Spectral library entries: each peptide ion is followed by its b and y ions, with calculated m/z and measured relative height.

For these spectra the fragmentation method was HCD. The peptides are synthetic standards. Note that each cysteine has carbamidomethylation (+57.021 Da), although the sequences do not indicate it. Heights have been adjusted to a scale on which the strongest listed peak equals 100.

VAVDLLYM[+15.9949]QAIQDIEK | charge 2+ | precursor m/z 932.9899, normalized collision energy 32
147.113: 14.0 y1
171.113: 66.0 b2
270.181: 13.0 b3
276.155: 26.0 y2
385.208: 53.0 b4
389.239: 19.0 y3
498.292: 34.0 b5
504.266: 44.0 y4
546.274: 3.0 y9²⁺
611.376: 16.0 b6
627.805: 7.0 y10²⁺
632.325: 63.0 y5
745.409: 48.0 y6
774.440: 8.0 b7
816.446: 53.0 y7
921.475: 5.0 b8
944.505: 33.0 y8
1049.534: 5.0 b9
1091.540: 55.0 y9
1120.571: 9.0 b10
1254.604: 100.0 y10
1367.688: 49.0 y11
1480.772: 8.0 y12
1595.799: 14.0 y13

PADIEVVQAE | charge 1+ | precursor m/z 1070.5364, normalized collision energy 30
148.060: 2.0 y1
169.097: 4.0 b2
284.124: 65.0 b3
397.208: 30.0 b4
526.251: 100.0 b5
625.319: 89.0 b6
724.388: 28.0 b7
852.446: 13.0 b8
923.483: 6.0 b9

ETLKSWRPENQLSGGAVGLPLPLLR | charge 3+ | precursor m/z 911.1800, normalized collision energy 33
175.119: 19.0 y1
231.098: 14.0 b2
249.674: 3.0 y4²⁺
288.203: 4.0 y2
344.182: 2.0 b3
354.742: 4.0 y6²⁺
401.287: 2.0 y3
472.277: 2.0 b4
498.340: 28.0 y4
559.309: 5.0 b5
611.424: 5.0 y5
621.317: 5.0 b10²⁺
685.347: 11.0 b11²⁺
708.477: 100.0 y6
741.889: 6.0 b12²⁺
745.388: 1.0 b6
785.405: 2.0 b13²⁺
821.561: 10.0 y7
842.426: 7.0 b15²⁺
877.945: 6.0 b16²⁺
878.582: 75.0 y8
901.489: 9.0 b7
927.479: 3.0 b17²⁺
955.990: 2.0 b18²⁺
977.651: 28.0 y9
994.076: 7.0 y19²⁺
998.542: 4.0 b8
1012.532: 4.0 b19²⁺
1048.688: 9.0 y10
1087.116: 9.0 y20²⁺
1105.709: 12.0 y11
1127.584: 4.0 b9
1130.632: 36.0 y21²⁺
1162.731: 28.0 y12
1194.679: 15.0 y22²⁺
1241.627: 4.0 b10
1249.763: 44.0 y13
1251.221: 4.0 y23²⁺
1362.847: 6.0 y14
1369.686: 5.0 b11
1482.770: 4.0 b12
1490.905: 1.0 y15
1569.802: 2.0 b13
1626.823: 1.0 b14
1683.845: 2.0 b15
1831.044: 1.0 y18

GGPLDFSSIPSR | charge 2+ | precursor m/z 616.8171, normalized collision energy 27
175.119: 4.0 y1
212.103: 41.0 b3
262.151: 4.0 y2
325.187: 15.0 b4
359.204: 100.0 y3
440.214: 26.0 b5
472.288: 15.0 y4
559.320: 34.0 y5
559.796: 81.0 y10²⁺
587.282: 14.0 b6
588.306: 3.0 y11²⁺
646.352: 79.0 y6
674.314: 6.0 b7
761.346: 3.0 b8
793.420: 76.0 y7
874.430: 6.0 b9
908.447: 92.0 y8
1021.531: 13.0 y9

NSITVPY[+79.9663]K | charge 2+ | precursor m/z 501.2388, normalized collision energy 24
147.113: 2.0 y1
202.082: 26.0 b2
315.166: 26.0 b3
390.142: 4.0 y2
400.701: 5.0 y6²⁺
416.214: 6.0 b4
444.217: 1.0 y7²⁺
487.195: 74.0 y3
586.264: 25.0 y4
687.311: 100.0 y5
800.395: 33.0 y6
887.427: 2.0 y7

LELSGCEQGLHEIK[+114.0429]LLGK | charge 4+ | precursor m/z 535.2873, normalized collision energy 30
147.113: 15.0 y1
204.134: 41.0 y2
243.134: 72.0 b2
317.218: 17.0 y3
356.218: 18.0 b3
430.302: 11.0 y4
443.250: 11.0 b4
500.271: 9.0 b5
526.317: 28.0 y8²⁺
546.959: 12.0 y13³⁺
582.859: 12.0 y9²⁺
594.977: 18.0 y15³⁺
611.369: 100.0 y10²⁺
632.672: 15.0 y16³⁺
660.302: 10.0 b6
672.440: 13.0 y5
675.399: 37.0 y11²⁺
739.920: 47.0 y12²⁺
785.524: 7.0 y6
789.345: 5.0 b7
819.935: 13.0 y13²⁺
848.446: 50.0 y14²⁺
891.962: 53.0 y15²⁺
914.567: 14.0 y7
1051.626: 7.0 y8

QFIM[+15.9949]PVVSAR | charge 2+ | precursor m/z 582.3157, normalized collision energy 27
175.119: 2.0 y1
246.156: 1.0 y2
276.134: 15.0 b2
314.692: 4.0 y6²⁺
333.188: 12.0 y3
388.210: 16.0 y7²⁺
389.218: 10.0 b3
432.257: 9.0 y4
444.752: 8.0 y8²⁺
531.325: 3.0 y5
536.254: 5.0 b4
628.378: 100.0 y6
775.413: 24.0 y7
888.497: 18.0 y8
1035.566: 2.0 y9

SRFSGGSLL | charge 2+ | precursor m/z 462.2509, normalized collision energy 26
132.102: 47.0 y1
244.140: 1.0 b2
245.186: 13.0 y2
340.162: 5.0 b7²⁺
396.704: 3.0 b8²⁺
478.241: 2.0 b4
535.262: 2.0 b5
592.284: 8.0 b6
679.316: 100.0 b7
792.400: 100.0 b8